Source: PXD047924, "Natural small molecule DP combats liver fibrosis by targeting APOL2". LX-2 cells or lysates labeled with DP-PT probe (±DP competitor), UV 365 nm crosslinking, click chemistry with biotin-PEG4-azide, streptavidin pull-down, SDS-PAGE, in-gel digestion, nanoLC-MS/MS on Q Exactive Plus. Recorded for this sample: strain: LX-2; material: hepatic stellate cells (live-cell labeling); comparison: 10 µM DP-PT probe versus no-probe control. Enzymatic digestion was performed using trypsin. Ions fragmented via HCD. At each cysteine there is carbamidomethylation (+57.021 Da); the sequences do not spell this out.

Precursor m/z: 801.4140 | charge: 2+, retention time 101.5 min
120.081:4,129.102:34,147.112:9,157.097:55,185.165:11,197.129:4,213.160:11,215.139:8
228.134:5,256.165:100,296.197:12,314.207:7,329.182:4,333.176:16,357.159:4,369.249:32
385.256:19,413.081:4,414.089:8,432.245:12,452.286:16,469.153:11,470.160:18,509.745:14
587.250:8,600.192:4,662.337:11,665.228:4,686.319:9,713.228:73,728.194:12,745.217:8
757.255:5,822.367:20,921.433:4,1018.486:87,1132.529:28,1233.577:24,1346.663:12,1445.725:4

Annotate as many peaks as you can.
129.102 a1 | 147.112 y1 | 157.097 b1 | 185.165 int. VL-CO | 197.129 int. PV | 213.160 int. VL | 215.139 int. LT | 256.165 b2 | 296.197 int. VLT-H2O | 314.207 int. VLT | 329.182 int. LTN | 333.176 y3 | 357.159 int. PVC | 369.249 b3 | 432.245 y4 | 452.286 b4-H2O | 509.745 y9^2+ | 587.250 int. PVCTE | 662.337 y6 | 686.319 int. PVCTEV | 822.367 y7 | 921.433 y8 | 1018.486 y9 | 1132.529 y10 | 1233.577 y11 | 1346.663 y12 | 1445.725 y13

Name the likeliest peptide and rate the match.
[+43.0058]-IVLTNPVCTEVGEK [90%]